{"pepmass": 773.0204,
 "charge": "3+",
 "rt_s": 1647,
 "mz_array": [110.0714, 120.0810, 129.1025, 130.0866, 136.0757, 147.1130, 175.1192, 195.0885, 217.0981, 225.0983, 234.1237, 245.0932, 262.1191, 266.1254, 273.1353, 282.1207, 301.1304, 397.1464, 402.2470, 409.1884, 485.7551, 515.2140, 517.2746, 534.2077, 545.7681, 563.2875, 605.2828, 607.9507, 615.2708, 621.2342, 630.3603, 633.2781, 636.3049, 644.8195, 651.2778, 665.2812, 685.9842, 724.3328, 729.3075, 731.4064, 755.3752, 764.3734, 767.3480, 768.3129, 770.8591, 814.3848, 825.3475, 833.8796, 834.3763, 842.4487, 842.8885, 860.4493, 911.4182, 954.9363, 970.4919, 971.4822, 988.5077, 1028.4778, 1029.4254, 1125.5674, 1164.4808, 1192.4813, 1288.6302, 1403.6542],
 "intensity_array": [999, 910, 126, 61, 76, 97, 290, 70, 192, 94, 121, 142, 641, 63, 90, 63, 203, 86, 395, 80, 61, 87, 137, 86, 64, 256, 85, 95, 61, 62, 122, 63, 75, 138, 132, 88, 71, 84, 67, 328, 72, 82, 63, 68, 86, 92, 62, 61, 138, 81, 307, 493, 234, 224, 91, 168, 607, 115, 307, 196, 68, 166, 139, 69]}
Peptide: FNFSHGSHDYHQETIDNLR (0.99)
Modified residues: none
Molecular formula: C101H141N31O33
Monoisotopic mass: 2316.0308 Da
Error: +3.7 ppm
Observed mass: 2316.039 Da
Order not shown by the fragments: F1-N2, N17-L18
Peak assignments: 110.0714: imm. H, 120.0810: imm. F, 262.1191: b2, 988.5077: y8, 860.4493: y7, 402.2470: y3, 731.4064: y6, 842.8885: y14++, 1029.4254: b9, 175.1192: y1, 563.2875: y9++, 911.4182: y15++, 954.9363: y16++, 301.1304: int. YH, 1125.5674: y9, 971.4822: y8-NH3, 1192.4813: b10, 245.0932: b2-NH3, 1288.6302: y10, 834.3763: y14-NH3++, 644.8195: y10++, 517.2746: y4, 630.3603: y5, 234.1237: a2, 1028.4778: y17++, 225.0983: int. SH, 814.3848: y13++, 970.4919: y8-H2O, 273.1353: int. YH-CO, 665.2812: b11++, 515.2140: b9++, 397.1464: int. GSHD, 770.8591: y12++, 605.2828: a5, 409.1884: b3, 136.0757: imm. Y, 636.3049: y10-NH3++, 685.9842: y17+++, 195.0885: int. HG, 1403.6542: y11, 1164.4808: a10, 729.3075: b12++, 282.1207: int. SHG, 266.1254: int. HQ, 767.3480: precursor-NH3+++, 633.2781: b5, 833.8796: y14-H2O++, 615.2708: b5-H2O, 485.7551: y8-H2O++

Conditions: The digesting enzyme was trypsin. Fragmentation was carried out by HCD.